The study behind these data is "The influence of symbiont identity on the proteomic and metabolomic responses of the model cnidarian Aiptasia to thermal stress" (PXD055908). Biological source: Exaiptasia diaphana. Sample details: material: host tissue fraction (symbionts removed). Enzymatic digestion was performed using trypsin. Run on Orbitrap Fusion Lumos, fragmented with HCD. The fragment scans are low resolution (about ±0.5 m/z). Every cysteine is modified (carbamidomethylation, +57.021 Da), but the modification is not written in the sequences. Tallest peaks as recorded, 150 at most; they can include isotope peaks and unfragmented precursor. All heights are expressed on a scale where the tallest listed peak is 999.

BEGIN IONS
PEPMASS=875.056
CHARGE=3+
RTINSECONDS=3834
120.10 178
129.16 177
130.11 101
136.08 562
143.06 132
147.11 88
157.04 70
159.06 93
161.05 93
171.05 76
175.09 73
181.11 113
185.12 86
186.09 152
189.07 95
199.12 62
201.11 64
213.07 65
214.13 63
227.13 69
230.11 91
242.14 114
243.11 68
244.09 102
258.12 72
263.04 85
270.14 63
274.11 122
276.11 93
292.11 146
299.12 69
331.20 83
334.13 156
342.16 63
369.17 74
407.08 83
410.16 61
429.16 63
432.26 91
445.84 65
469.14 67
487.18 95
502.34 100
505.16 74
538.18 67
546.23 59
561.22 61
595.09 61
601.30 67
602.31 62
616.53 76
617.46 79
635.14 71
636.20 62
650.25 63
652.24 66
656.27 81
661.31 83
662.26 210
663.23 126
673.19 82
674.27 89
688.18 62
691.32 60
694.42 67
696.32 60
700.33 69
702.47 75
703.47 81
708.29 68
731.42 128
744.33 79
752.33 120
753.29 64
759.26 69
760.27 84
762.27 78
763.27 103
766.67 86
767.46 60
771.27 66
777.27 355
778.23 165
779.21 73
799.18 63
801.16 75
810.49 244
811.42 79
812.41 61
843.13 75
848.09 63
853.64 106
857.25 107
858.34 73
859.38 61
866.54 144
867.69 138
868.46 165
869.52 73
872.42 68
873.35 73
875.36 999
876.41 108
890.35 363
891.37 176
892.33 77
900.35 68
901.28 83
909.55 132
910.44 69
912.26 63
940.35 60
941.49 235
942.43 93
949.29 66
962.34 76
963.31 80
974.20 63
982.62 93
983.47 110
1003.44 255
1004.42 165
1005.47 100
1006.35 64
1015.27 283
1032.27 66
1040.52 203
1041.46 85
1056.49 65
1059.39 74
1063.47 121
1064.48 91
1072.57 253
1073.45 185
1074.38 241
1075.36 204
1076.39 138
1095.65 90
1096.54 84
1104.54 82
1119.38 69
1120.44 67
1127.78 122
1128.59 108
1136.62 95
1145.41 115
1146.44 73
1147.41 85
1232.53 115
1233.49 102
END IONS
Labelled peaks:
147.11  y1 +K
276.11  y2 +E
432.26  y3 +R
561.22  y4 +E
662.26  y5 +T
777.27  y6 +D
890.35  y7 +L
1003.44  y8 +L
1074.38  y9 +A
1232.53  y11 +SA
674.27  y12++ +D
731.42  y13++ +N
810.49  y15++ +SA
941.49  y17++ +M[Oxidation]D
1015.27  y18++ +F
1072.57  y19++ +D
1136.62  y20++ +Q
189.07  b2 +TS
595.09  b5 +YQD
696.32  b12++
759.26  y6-H2O
760.27  y6-NH3
1056.49  y9-H2O
161.05  a2
1145.41  y10 or b10-NH3
120.10  imm F
136.08  imm Y
778.23  y6 isotope
891.37  y7 isotope
1004.42  y8 isotope
1075.36  y9 isotope
1233.49  y11 isotope
Suggested sequence: TSYQDFM[Oxidation]DSANDSAALLDTEREK (prob. 99%)
Chemical formula: C108H167N29O45S
Bonds covered: 18 of 22
From protein: Uncharacterized protein (A0A913WWE5)
Position in protein: 826-848
Neutral mass: 2622.146 Da
Residues whose order the peaks leave open: T1-S2, M7-D8, S9-A10, S13-A14